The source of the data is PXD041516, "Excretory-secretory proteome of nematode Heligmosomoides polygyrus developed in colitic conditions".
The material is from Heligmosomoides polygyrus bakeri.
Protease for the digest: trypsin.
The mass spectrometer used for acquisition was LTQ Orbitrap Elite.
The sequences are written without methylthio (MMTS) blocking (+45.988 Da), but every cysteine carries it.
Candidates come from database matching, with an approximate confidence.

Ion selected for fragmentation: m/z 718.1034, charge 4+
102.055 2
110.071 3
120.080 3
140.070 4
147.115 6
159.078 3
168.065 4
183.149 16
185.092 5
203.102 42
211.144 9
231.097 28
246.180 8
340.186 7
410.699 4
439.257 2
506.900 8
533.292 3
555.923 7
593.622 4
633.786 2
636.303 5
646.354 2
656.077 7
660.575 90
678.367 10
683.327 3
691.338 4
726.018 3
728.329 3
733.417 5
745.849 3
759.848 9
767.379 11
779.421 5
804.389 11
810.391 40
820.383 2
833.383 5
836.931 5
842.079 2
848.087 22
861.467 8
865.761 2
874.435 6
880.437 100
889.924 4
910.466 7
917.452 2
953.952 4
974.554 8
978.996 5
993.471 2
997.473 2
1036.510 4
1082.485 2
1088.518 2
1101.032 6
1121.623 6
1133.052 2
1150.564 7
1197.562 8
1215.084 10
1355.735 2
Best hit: TEPIEVEDHFDTTPHFIQSLSAEVK (99%)
Mods: none | Chemical formula: C128H193N31O44 | Theoretical neutral mass: 2868.3818 Da | Precursor mass error: +0.9 ppm | Protein: DUF148 domain-containing protein (HPBE_LOCUS13276, A0A183FXJ2) | Protein positions: 82-106 | Species: Heligmosomoides polygyrus | Neutral mass: 2868.384 Da
Annotation:
* 880.437 = y23(3+)
* 203.102 = a2
* 810.391 = y21(3+)
* 231.097 = b2
* 848.087 = y22(3+)
* 183.149 = internal-PI-28
* 767.379 = y20(3+)
* 678.367 = y12(2+)
* 1215.084 = y21(2+)
* 211.144 = internal-PI
* 861.467 = y8
* 246.180 = y2
* 974.554 = y9
* 910.466 = y16(2+)
* 1150.564 = y20(2+)
* 340.186 = internal-EPI
* 1101.032 = y19(2+)
* 147.115 = y1
* 1121.623 = y10
* 978.996 = y17(2+)
* 836.931 = y15(2+)
* 779.421 = y14(2+)
* 733.417 = y7
* 691.338 = y18(3+)
* 1036.510 = y18(2+)
* 159.078 = internal-SA
* 120.080 = imm. F
* 533.292 = y5
* 683.327 = internal-PIEVED
* 110.071 = imm. H
* 102.055 = imm. E
* 1355.735 = y12
* 439.257 = internal-PIEV